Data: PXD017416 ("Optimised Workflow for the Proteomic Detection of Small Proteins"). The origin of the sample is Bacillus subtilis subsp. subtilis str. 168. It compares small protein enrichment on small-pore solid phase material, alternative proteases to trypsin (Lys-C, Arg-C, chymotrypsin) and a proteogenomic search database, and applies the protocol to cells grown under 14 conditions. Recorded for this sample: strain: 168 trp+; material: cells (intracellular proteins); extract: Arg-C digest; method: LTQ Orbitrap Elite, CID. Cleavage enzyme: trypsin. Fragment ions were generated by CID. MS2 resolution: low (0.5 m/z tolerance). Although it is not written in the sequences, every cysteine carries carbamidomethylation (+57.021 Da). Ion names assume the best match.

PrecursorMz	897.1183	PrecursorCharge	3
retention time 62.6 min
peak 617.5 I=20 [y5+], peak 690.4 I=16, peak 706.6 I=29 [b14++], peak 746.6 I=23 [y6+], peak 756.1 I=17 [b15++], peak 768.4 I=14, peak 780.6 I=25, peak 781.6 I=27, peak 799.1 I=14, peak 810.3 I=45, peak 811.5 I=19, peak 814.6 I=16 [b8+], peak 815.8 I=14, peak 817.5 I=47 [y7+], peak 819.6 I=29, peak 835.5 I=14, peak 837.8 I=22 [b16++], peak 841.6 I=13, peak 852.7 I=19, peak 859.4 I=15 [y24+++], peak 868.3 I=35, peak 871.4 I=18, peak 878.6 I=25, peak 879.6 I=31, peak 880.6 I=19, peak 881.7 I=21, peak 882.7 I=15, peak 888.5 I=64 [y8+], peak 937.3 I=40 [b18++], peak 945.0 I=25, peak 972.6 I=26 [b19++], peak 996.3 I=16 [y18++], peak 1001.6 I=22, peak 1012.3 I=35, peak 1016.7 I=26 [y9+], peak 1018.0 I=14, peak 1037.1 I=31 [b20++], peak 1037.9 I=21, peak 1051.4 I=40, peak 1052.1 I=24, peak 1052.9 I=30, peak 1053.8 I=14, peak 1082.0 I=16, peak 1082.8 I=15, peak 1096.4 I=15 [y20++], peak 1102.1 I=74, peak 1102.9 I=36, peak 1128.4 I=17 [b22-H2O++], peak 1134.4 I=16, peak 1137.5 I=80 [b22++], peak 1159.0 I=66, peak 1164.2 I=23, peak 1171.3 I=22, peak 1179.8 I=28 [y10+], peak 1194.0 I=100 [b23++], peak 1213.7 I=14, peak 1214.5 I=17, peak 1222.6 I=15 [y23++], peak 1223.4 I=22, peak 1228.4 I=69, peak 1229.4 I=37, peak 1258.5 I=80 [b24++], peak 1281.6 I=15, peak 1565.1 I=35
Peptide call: NMPGVTVDGKDILAVYQAAEEAIER, 0.99
Error: -3.6 ppm
Species: Bacillus subtilis
Residues the ladder does not order: P3-V5, T6-V7, G9-A14, E21-A22